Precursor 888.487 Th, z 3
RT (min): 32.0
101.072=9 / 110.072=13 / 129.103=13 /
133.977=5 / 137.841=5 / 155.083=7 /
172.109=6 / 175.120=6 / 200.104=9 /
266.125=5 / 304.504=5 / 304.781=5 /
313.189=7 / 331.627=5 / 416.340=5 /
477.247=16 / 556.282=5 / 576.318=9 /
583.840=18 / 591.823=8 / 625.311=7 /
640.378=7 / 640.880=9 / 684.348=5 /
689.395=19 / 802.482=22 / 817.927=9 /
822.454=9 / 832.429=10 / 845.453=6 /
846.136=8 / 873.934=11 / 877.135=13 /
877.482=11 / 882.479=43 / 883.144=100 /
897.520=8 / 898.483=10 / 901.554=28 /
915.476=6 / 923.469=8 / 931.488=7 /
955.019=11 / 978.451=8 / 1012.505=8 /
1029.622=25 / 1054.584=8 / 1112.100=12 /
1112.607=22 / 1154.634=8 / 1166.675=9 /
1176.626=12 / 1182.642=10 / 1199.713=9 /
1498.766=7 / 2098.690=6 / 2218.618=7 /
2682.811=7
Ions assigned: 175.120 y1; 477.247 y5; 576.318 y6; 689.395 y7; 802.482 y8; 901.554 y9; 1029.622 y10; 1166.675 y11; 583.840 y11++; 640.378 y12++; 898.483 y16++; 955.019 y17++; 1054.584 y19++; 1112.100 y20++; 200.104 b2; 313.189 b3; 556.282 b5; 817.927 b14++; 931.488 b16++; 684.348 b12-NH3++; 101.072 a1; 172.109 a2; 882.479 parent-H2O+++; 266.125 internal HQ; 110.072 immonium H; 640.880 y12++ M+1; 1112.607 y20++ M+1
Best match: QALQDAKLSWQDIHQVILVGGSTR
Probability: 99%
Modified residues: none | Molecular formula: C117H191N35O36 | Monoisotopic mass: 2662.4191 Da | Intensity explained: 51% | Bonds covered: 15 of 23 | Species: Acididesulfobacillus acetoxydans | Measured neutral mass: 2662.439 Da | Residues whose order the peaks leave open: Q1-A2, A6-K7, S9-D12, G20-T23

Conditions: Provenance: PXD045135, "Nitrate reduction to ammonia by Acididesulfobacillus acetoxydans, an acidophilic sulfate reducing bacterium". Species sampled: Acididesulfobacillus acetoxydans. Sample details: strain: DSM 29876; material: cells; medium: anoxic basal medium with glycerol and yeast extract; time: mid-exponential phase; treatment: nitrate as electron acceptor (20 mM nitrate). Enzymatic digestion was performed using trypsin. Fragmentation was carried out by HCD, with Orbitrap Exploris 480 as the instrument.